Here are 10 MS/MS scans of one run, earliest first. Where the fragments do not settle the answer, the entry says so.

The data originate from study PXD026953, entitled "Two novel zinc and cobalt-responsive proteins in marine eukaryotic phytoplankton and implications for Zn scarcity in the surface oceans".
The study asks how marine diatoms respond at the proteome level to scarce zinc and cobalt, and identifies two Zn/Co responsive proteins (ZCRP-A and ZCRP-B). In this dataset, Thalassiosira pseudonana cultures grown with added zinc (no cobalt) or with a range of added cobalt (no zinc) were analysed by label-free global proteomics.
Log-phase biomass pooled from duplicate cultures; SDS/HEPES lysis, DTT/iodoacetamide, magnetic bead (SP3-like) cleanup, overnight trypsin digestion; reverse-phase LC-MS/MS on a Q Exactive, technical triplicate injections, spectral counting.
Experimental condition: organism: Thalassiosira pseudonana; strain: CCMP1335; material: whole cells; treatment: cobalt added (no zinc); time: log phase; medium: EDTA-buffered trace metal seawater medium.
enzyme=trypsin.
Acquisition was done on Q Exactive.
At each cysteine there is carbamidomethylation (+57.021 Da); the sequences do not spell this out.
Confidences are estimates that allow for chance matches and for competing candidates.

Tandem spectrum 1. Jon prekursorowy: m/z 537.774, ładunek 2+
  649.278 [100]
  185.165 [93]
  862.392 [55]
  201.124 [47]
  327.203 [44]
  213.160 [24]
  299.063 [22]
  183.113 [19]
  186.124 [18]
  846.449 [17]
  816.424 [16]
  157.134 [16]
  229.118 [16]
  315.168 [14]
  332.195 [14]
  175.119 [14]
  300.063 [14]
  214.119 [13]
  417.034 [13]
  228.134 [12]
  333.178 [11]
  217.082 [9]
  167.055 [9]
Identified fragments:
185.165 → a(2)
186.124 → y(2)-H2O
213.160 → b(2)
214.119 → internal-NV
228.134 → internal-LN
315.168 → y(3)-H2O
327.203 → b(3)
333.178 → y(3)
649.278 → y(6)
862.392 → y(8)
Leading candidate: VLNVSNDEGK
ID confidence: very likely, 90%
Not ruled out: -

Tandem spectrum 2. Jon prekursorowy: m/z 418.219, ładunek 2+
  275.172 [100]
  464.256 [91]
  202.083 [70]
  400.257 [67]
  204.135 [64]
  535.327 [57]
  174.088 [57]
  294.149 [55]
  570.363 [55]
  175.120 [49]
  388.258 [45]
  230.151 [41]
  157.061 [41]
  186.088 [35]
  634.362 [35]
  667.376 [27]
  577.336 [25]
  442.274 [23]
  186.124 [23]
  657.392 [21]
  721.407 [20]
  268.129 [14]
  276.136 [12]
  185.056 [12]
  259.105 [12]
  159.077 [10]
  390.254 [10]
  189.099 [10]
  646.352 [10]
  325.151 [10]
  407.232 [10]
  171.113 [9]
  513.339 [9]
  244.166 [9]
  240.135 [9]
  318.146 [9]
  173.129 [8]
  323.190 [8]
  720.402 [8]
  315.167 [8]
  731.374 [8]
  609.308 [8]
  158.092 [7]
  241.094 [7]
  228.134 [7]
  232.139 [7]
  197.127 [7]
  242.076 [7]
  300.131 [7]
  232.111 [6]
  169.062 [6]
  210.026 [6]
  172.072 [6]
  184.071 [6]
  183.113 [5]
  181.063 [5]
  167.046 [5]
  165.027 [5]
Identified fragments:
174.088 → a(2)
184.071 → b(2)-H2O
185.056 → b(2)-NH3
202.083 → b(2)
228.134 → internal-GLG
230.151 → y(2)-CH4SO
241.094 → b(3)-H2O
242.076 → b(3)-NH3
259.105 → b(3)
276.136 → y(2)-H2O
294.149 → y(2)
315.167 → internal-SGLG
400.257 → y(4)-CH4SO
407.232 → y(3)
464.256 → y(4)
513.339 → y(5)-CH4SO
570.363 → y(6)-CH4SO
577.336 → y(5)
634.362 → y(6)
657.392 → y(7)-CH4SO
Leading candidate: NSGLGLM[Oxidation]K
ID confidence: near certain, 98%
Not ruled out: -
Likely also present: GGGQFIAGK (2+), giving b(3) 172.072, y(2) 204.135, y(3) 275.172, b(4) 300.131, y(4) 388.258, y(5) 535.327, y(7) 720.402

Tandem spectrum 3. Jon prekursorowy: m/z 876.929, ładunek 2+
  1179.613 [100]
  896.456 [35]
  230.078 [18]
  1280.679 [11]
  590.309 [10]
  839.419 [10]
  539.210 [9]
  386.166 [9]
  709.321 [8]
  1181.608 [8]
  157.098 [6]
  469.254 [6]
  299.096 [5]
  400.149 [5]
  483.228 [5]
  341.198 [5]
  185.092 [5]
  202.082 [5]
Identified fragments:
157.098 → b(2)
185.092 → internal-PS
202.082 → internal-ND-CO
230.078 → internal-ND
341.198 → y(3)
386.166 → b(4)
469.254 → y(4)
590.309 → y(11)++
709.321 → y(6)-NH3
839.419 → y(16)-H2O++
896.456 → y(8)
1179.613 → y(11)
1280.679 → y(12)
Leading candidate: GVNDSTPSVGIQEQHGK
ID confidence: very likely, 90%
Not ruled out: -

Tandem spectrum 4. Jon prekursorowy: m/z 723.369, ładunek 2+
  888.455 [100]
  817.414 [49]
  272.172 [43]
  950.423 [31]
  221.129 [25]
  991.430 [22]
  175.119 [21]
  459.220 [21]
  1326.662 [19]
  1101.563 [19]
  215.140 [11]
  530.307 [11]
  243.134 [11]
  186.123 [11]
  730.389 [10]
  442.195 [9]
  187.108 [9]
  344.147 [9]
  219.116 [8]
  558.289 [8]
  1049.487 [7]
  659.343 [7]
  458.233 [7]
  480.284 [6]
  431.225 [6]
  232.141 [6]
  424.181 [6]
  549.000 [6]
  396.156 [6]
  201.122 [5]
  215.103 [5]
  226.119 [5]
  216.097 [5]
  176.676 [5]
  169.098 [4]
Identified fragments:
169.098 → b(2)-H2O
175.119 → y(1)
187.108 → b(2)
216.097 → internal-TN
226.119 → b(3)-H2O
431.225 → a(5)
442.195 → b(5)-NH3
459.220 → b(5)
530.307 → y(5)
558.289 → b(6)
659.343 → y(6)
730.389 → y(7)
817.414 → y(8)
888.455 → y(9)
1101.563 → y(11)
Leading candidate: VSGTNVASAEGANLR
ID confidence: near certain, 99%
Not ruled out: -

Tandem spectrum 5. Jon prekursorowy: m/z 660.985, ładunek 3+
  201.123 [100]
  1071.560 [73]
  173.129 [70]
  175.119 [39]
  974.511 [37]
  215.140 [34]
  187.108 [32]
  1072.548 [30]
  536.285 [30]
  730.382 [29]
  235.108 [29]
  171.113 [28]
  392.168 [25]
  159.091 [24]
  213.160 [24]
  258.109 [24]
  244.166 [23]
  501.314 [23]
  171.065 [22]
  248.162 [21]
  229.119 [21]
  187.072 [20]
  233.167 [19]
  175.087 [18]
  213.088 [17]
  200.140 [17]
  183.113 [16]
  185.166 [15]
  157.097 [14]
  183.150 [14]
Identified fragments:
175.119 → y(1)
392.168 → b(3)
501.314 → y(4)
536.285 → y(9)++
730.382 → y(6)
974.511 → y(8)
1071.560 → y(9)
Leading candidate: M[Oxidation]MILNSGM[Oxidation]PPFNDINVR
ID confidence: toss-up, 50%
Not ruled out: MM[Oxidation]ILNSGM[Oxidation]PPFNDINVR - long shot, 35%

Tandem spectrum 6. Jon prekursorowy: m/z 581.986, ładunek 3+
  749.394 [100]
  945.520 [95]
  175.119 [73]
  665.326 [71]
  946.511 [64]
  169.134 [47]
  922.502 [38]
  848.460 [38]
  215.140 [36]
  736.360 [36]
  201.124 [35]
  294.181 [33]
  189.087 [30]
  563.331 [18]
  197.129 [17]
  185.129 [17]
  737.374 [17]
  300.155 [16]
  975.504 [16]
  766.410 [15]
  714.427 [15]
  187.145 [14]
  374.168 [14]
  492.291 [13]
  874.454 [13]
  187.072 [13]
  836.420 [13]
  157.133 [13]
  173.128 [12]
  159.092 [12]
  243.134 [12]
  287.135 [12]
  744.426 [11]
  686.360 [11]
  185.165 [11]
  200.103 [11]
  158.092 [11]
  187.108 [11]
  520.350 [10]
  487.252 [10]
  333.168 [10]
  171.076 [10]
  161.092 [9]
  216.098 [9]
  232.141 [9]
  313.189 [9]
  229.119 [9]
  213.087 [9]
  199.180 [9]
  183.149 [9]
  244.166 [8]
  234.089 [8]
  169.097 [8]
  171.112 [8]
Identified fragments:
158.092 → y(1)-NH3
161.092 → a(2)
171.076 → b(2)-H2O
175.119 → y(1)
189.087 → b(2)
232.141 → y(2)
287.135 → internal-TGQ
313.189 → internal-QIA
374.168 → b(4)
487.252 → b(5)
492.291 → y(4)
563.331 → y(5)
749.394 → y(7)
848.460 → y(8)
945.520 → y(9)
Leading candidate: STGQIAQIPVGEAFLGR
ID confidence: near certain, 99%
Not ruled out: -

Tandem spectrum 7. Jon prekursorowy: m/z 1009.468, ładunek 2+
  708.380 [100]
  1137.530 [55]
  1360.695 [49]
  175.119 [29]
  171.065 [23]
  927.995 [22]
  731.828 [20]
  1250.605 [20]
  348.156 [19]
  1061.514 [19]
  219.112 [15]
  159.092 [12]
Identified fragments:
175.119 → y(1)
219.112 → b(2)
348.156 → b(3)
708.380 → y(6)
1137.530 → y(11)
1250.605 → y(12)
Leading candidate: FAEFSDAIDAGADPHDIAR
ID confidence: very likely, 90%
Not ruled out: -

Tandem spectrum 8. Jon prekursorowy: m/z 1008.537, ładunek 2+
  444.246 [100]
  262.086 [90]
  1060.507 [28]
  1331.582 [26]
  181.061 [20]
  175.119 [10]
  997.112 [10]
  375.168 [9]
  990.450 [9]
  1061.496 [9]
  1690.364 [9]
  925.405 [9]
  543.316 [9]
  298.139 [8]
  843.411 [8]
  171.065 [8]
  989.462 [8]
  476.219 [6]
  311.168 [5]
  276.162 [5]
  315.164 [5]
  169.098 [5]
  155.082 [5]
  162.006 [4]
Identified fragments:
169.098 → internal-PA
262.086 → b(2)
298.139 → internal-PAE
375.168 → b(3)
444.246 → y(4)
476.219 → b(4)
543.316 → y(5)
Leading candidate: NM[Oxidation]ITGSATADVGLLLVPAEK
ID confidence: very likely, 90%
Not ruled out: -

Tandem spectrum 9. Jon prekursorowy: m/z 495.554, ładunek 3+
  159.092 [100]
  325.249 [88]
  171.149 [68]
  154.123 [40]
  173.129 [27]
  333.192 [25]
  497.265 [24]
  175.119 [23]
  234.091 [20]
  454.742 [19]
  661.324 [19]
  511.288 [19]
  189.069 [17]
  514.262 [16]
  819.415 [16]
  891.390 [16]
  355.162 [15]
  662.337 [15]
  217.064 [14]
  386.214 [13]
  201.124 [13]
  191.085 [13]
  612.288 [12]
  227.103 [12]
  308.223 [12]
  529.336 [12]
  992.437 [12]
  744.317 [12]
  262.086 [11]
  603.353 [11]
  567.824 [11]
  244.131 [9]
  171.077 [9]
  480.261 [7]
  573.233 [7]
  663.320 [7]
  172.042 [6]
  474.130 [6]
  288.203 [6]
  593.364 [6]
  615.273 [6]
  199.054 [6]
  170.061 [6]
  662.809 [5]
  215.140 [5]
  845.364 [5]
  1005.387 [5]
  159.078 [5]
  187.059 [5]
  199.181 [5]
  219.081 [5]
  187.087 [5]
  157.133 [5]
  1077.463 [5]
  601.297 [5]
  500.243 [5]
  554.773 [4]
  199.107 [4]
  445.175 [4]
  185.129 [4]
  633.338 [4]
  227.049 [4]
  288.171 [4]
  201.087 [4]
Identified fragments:
159.092 → immonium W
234.091 → a(2)
262.086 → b(2)
333.192 → y(2)
474.130 → b(4)-H2O
480.261 → y(3)
497.265 → y(7)++
500.243 → internal-DDLR
514.262 → internal-LRDE
554.773 → y(8)++
612.288 → y(9)++
662.809 → y(10)++
1005.387 → b(8)
Leading candidate: CTDDLRDEFWK
ID confidence: near certain, 99%
Not ruled out: -

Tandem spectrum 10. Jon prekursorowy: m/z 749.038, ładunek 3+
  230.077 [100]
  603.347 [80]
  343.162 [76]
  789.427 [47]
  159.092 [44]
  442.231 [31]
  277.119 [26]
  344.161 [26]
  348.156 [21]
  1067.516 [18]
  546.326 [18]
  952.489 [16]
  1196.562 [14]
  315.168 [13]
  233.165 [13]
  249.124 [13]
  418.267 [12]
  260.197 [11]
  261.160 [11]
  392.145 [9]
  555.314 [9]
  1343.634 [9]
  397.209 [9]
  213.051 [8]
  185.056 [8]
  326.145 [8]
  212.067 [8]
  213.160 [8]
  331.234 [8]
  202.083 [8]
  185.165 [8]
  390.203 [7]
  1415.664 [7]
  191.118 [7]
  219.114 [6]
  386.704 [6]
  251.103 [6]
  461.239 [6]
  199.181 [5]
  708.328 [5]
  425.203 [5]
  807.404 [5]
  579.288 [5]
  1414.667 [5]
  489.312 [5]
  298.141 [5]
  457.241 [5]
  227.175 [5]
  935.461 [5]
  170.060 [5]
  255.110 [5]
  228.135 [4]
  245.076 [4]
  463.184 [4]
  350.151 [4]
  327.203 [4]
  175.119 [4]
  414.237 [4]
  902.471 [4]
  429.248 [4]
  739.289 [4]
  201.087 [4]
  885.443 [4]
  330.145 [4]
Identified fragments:
159.092 → immonium W
185.165 → internal-LV-CO
191.118 → internal-AF-CO
201.087 → internal-EA
202.083 → a(2)
212.067 → b(2)-H2O
213.051 → b(2)-NH3
213.160 → internal-LV
219.114 → internal-AF
228.135 → internal-NL
230.077 → b(2)
233.165 → internal-IF-CO
245.076 → internal-ED
249.124 → internal-FE-CO
260.197 → y(2)
261.160 → internal-IF
277.119 → internal-FE
315.168 → a(3)
327.203 → internal-NLV
330.145 → internal-FEA-H2O
331.234 → y(3)
343.162 → b(3)
348.156 → internal-FEA
350.151 → internal-YW
386.704 → y(8)-NH3++
390.203 → internal-IFE
392.145 → internal-FED
414.237 → a(4)
418.267 → y(4)
425.203 → b(4)-NH3
442.231 → b(4)
461.239 → internal-IFEA
463.184 → internal-AFED
546.326 → y(6)
555.314 → b(5)
603.347 → y(7)
789.427 → y(8)
885.443 → b(8)-NH3
902.471 → b(8)
935.461 → y(9)-NH3
952.489 → y(9)
1067.516 → y(10)
1196.562 → y(11)
1343.634 → y(12)
1414.667 → y(13)
1415.664 → y(13) iso1
Leading candidate: DNLVIFEAFEDYWGGASAIK
ID confidence: very likely, 90%
Not ruled out: -